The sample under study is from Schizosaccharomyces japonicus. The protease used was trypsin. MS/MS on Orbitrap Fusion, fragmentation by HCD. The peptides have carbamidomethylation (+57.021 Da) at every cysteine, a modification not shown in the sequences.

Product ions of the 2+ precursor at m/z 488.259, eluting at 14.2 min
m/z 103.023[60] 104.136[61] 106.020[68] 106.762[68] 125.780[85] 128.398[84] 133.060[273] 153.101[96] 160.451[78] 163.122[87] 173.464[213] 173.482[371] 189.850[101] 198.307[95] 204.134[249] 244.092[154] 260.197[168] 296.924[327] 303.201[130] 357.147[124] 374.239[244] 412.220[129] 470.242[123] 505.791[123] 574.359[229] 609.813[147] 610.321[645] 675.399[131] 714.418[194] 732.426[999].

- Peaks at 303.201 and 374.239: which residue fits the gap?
  The residue mass of alanine (A) is 71.037, which matches the gap of 71.038.

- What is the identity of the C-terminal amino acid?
  It is lysine (K).

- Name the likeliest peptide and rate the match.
  DQGTTVAVGK (prob. 99%)

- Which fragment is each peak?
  {"y8": 732.426, "y2": 204.134, "y4": 374.239, "y6": 574.359, "y8-H2O": 714.418, "b2": 244.092, "y7": 675.399, "y3": 303.201}

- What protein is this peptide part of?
  Eukaryotic peptide chain release factor GTP-binding subunit (sup35, B6JYN0), residues 648 to 657.